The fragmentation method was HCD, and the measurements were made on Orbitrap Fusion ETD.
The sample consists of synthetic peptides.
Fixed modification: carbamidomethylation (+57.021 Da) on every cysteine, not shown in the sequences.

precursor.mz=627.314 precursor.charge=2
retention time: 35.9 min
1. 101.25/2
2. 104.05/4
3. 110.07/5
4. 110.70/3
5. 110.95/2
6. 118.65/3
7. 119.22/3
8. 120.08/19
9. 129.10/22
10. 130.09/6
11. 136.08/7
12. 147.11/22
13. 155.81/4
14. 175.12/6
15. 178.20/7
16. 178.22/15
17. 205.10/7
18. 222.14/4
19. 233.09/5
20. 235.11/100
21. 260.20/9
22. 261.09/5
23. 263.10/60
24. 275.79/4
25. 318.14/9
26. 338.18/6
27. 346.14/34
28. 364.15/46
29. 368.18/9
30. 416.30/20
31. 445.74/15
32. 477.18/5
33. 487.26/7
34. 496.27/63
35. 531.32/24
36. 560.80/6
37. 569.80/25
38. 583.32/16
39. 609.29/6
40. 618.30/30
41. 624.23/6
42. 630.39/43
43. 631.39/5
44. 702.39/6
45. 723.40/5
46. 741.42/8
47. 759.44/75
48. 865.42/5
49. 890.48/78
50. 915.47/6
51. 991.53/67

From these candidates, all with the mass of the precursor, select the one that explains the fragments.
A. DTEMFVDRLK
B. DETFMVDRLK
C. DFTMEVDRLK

C, that is, DFTMEVDRLK.

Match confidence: high
Peak annotations:
- a_2, 235.11
- y_7, 890.48
- y_6, 759.44
- y_8, 991.53
- y_8^2, 496.27
- b_2, 263.10
- b_3, 364.15
- y_5, 630.39
- b_3-18, 346.14
- y_9^2, 569.80
- y_4, 531.32
- y_1-18, 129.10
- y_1, 147.11
- y_3, 416.30
- Imm-F, 120.08
- y_7^2, 445.74
- y_2, 260.20
- y_6-18, 741.42
- y_8-18^2, 487.26
- b_5, 624.23
- y_1-17, 130.09
- y_9-18^2, 560.80
- internal-ME, 261.09
- b_4-18, 477.18
- Imm-M, 104.05